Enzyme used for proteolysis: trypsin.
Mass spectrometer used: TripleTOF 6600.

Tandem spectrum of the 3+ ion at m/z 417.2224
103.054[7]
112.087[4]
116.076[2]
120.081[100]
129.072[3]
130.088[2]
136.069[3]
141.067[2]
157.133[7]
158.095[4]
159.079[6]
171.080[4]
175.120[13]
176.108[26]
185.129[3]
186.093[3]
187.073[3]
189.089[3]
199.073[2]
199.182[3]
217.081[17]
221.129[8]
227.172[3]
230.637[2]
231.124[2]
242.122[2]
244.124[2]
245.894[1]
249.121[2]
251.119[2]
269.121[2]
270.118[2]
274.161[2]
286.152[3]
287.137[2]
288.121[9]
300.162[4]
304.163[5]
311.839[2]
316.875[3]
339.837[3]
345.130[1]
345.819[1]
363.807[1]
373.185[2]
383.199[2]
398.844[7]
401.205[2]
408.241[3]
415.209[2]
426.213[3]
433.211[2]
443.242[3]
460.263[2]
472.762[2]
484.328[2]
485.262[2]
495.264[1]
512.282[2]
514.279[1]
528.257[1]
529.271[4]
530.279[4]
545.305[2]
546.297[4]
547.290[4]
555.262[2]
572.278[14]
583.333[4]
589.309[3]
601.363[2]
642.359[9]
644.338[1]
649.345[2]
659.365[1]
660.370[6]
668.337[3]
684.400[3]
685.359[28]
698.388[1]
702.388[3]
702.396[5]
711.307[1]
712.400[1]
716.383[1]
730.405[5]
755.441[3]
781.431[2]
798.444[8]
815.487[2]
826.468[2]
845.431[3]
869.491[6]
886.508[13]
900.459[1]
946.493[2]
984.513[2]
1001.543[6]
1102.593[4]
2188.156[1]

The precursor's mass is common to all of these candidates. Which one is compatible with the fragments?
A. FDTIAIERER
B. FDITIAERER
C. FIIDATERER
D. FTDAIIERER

Chosen: D (FTDAIIERER). Matching b and y ions: 9 for A, 7 for B, 7 for C and 13 for D.

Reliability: 0.99
Annotation:
| m/z | ion |
|---|---|
| 120.081 | F immonium |
| 685.359 | y5-NH3 |
| 217.081 | internal TD |
| 572.278 | y4-NH3 |
| 886.508 | y7 |
| 175.120 | y1 |
| 288.121 | internal TDA |
| 798.444 | y6-NH3 |
| 221.129 | a2 |
| 157.133 | internal AI-CO |
| 1001.543 | y8 |
| 869.491 | y7-NH3 |
| 304.163 | y2 |
| 158.095 | y1-NH3 |
| 1102.593 | y9 |
| 112.087 | R-NH3 immonium |
| 529.271 | b9-H2O^2 |
| 443.242 | y3-NH3 |
| 187.073 | internal DA |
| 408.241 | y6^2 |
| 702.388 | y5 |
| 185.129 | internal AI |
| 589.309 | y4 |
| 189.089 | internal TD-CO |
| 286.152 | y2-H2O |
| 230.637 | y3^2 |
| 287.137 | y2-NH3 |
| 815.487 | y6 |
| 946.493 | b8 |
| 460.263 | y3 |
| 199.073 | internal TD-H2O |
| 401.205 | internal TDAI |
| 249.121 | b2 |
| 984.513 | y8-NH3 |